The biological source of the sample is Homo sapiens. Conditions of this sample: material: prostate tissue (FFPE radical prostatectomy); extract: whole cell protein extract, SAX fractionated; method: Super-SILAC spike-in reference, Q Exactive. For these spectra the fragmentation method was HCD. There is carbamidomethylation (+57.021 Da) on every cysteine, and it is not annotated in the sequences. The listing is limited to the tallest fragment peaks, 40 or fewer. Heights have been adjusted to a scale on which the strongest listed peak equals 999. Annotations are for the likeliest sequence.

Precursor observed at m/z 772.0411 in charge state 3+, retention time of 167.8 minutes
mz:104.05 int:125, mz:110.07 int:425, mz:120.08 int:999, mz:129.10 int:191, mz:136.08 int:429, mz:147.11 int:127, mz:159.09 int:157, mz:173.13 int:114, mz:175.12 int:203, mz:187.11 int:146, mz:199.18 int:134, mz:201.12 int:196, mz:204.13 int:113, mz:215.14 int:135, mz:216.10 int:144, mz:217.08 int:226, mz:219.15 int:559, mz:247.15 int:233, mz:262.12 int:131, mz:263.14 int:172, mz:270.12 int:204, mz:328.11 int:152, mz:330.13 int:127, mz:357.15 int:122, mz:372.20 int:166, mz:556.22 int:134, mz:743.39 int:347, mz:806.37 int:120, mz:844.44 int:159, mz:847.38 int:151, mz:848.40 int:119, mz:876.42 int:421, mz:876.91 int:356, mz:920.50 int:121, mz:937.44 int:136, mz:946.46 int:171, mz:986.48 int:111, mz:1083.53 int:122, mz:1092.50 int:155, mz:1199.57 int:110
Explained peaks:
* 270.12 = y2+ +HN
* 357.15 = y3+ +S
* 847.38 = y7+
* 946.46 = y8+ +V
* 1083.53 = y9+ +H
* 876.42 = y15++
* 247.15 = b2+ +VF
* 219.15 = a2+
* 187.11 = int(VS)
* 216.10 = int(NT)
* 262.12 = int(FN)
* 328.11 = int(PDD)
* 556.22 = int(PDDLD)
* 110.07 = H immonium
* 120.08 = F immonium
* 136.08 = Y immonium
Peptide: VFNTTPDDLDLHVIYDVSHN - highly likely
Theoretical neutral mass: 2313.0913 Da | Error: +4.4 ppm | Explained intensity: 54% | Bonds covered: 7 of 19 | From protein: RNA-splicing ligase RtcB homolog (RTCB, Q9Y3I0) | Position in protein: 335-354 | Taxon: Homo sapiens | Measured neutral mass: 2313.101 Da | Residues whose order the peaks leave open: V1-F2, N3-T5, P6-L11, I14-V17, H19-N20